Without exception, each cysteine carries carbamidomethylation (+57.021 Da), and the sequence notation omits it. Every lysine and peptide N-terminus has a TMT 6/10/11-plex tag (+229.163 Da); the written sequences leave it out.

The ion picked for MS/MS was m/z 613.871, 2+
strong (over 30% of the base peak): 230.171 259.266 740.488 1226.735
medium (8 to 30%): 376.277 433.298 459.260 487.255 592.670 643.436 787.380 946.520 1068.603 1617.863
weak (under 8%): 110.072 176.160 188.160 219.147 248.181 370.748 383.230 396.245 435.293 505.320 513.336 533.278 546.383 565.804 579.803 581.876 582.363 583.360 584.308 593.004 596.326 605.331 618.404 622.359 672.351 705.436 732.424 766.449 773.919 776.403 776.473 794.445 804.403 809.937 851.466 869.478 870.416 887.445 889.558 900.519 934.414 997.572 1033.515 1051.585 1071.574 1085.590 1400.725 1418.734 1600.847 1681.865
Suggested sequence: PCPPIGK (confident, 99%)
PTMs: only the fixed ones
Calculated mass: 1225.7259 Da
Intensity explained: 39%
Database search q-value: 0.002
Protein match: Protein CotJA (cotJA, Q45536)
Location: 22-28
Taxon: Bacillus subtilis
Cleavage: one end was not made by the enzyme
Residues the ladder does not order: none
Peak annotations: 230.171: cleaved tag, 370.748: y5++, 376.277: y1+, 433.298: y2+, 459.260: a2+, 487.255: b2+, 546.383: y3+, 584.308: b3+, 643.436: y4+, 740.488: y5+, 766.449: a5+, 794.445: b5+, 851.466: b6+, 900.519: y6+, 1226.735: prec+

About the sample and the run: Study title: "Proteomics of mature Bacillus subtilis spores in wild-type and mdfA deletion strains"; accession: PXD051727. Species: Bacillus subtilis PY79. Recorded for this sample: strain: PY79; material: mature spores; extract: high pH reversed-phase peptide fraction; fraction: 6. The digestion used trypsin. For these measurements the instrument was Orbitrap Fusion.